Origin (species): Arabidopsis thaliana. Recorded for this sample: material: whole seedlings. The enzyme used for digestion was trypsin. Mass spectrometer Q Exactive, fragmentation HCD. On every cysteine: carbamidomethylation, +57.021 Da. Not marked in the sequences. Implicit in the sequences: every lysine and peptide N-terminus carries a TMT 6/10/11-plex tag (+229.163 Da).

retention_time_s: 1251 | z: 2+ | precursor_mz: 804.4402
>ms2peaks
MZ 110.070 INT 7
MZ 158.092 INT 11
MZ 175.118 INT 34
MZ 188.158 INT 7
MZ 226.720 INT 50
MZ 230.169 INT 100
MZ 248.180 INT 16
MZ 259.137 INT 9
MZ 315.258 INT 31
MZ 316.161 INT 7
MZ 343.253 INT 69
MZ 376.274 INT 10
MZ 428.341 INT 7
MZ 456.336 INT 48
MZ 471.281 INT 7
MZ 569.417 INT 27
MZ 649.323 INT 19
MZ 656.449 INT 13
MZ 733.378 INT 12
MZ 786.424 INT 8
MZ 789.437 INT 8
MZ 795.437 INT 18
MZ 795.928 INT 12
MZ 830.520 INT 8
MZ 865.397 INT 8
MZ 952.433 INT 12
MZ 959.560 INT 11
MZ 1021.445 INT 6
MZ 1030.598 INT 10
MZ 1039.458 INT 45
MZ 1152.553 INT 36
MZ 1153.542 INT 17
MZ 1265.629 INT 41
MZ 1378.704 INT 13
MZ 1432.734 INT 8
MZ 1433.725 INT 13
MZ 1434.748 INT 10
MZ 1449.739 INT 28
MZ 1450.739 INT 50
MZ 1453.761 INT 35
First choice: LLLSSSEASSAGTR
Certainty: 0.99
Theoretical neutral mass: 1606.8729 Da
Precursor error: -4.4 ppm
Share of listed intensity explained: 68%
Cleavages seen: 9 of 13
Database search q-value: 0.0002
Measured neutral mass: 1606.866 Da
Residues whose order the peaks leave open: S9-T13
Labelled peaks:
- y1-NH3, 158.092
- y1, 175.118
- whole tag, 230.169
- y2-NH3, 259.137
- a1, 315.258
- y3-NH3, 316.161
- b1, 343.253
- a2, 428.341
- b2, 456.336
- b3, 569.417
- y7, 649.323
- b4, 656.449
- precursor-H2O^2, 795.437
- precursor-NH3^2, 795.928
- b6, 830.520
- y9, 865.397
- y10, 952.433
- b7, 959.560
- y11-H2O, 1021.445
- b8, 1030.598
- y11, 1039.458
- y12, 1152.553
- y12 13C, 1153.542
- y13, 1265.629